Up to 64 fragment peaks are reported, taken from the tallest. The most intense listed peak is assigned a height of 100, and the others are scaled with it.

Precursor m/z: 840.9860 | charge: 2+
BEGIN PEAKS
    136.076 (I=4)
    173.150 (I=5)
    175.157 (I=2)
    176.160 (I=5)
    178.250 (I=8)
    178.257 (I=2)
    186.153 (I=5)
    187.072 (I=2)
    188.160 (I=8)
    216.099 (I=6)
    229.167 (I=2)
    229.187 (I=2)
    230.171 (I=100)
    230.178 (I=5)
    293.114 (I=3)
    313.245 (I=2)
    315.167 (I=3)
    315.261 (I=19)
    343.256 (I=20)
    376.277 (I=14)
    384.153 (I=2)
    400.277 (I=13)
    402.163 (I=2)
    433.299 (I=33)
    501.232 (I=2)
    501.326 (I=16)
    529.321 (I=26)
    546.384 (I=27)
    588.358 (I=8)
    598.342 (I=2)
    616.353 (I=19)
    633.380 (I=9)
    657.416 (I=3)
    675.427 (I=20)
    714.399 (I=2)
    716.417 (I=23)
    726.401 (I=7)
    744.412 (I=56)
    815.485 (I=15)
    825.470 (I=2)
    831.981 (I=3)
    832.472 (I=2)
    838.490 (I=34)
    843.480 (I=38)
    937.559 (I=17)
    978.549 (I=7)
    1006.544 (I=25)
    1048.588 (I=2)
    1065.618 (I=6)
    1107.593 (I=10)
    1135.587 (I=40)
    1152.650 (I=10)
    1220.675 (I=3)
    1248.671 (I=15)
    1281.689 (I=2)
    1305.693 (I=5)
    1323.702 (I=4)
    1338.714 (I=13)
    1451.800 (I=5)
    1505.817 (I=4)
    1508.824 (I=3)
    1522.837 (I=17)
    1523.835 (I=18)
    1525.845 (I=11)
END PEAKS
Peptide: [TMT6plex]-LGESQVYELGK[TMT6plex], 0.99
Precursor error: +4.4 ppm
Bonds covered: 10 of 10
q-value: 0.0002
Source protein: Uncharacterized protein (Dhaf_1738, B8FPX0)
Organism: Desulfitobacterium hafniense
Observed mass: 1679.957 Da
Order taken from the database: none
Explained peaks:
230.171: tag ion
744.412: b(5)
1135.587: b(8)
843.480: b(6)
838.490: y(5)
433.299: y(2)
546.384: y(3)
529.321: b(3)
1006.544: b(7)
716.417: a(5)
343.256: b(1)
675.427: y(4)
616.353: b(4)
315.261: a(1)
937.559: y(6)
501.326: a(3)
1248.671: b(9)
815.485: a(6)
376.277: y(1)
1338.714: y(10)
400.277: b(2)
1152.650: y(8)
1107.593: a(8)
588.358: a(4)
726.401: b(5)-18
978.549: a(7)
216.099: internal SQ
1065.618: y(7)
1305.693: b(10)
136.076: imm Y
1220.675: a(9)
831.981: precursor-18(2+)
657.416: y(4)-18
293.114: internal YE
315.167: internal SQV
187.072: internal GE
832.472: precursor-17(2+)
598.342: b(4)-18
1281.689: y(9)
402.163: internal GESQ
1048.588: y(7)-17
825.470: b(6)-18

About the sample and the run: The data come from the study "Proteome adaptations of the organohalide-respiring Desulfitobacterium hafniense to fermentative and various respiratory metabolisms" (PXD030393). Derived from Desulfitobacterium hafniense DCB-2. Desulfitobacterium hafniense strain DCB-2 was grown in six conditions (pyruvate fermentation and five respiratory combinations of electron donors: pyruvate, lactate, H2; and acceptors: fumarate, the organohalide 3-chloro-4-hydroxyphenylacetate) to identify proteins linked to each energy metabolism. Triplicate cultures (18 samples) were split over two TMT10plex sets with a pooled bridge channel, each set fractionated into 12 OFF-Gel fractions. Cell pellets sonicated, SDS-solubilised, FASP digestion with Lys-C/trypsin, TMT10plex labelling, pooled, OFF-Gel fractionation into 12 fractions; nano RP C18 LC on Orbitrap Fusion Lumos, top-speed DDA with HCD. Sample details: strain: DCB-2; material: cells; extract: OFF-Gel peptide fraction; fraction: 02. Digestion: trypsin. Run on Orbitrap Fusion Lumos, fragmented with HCD.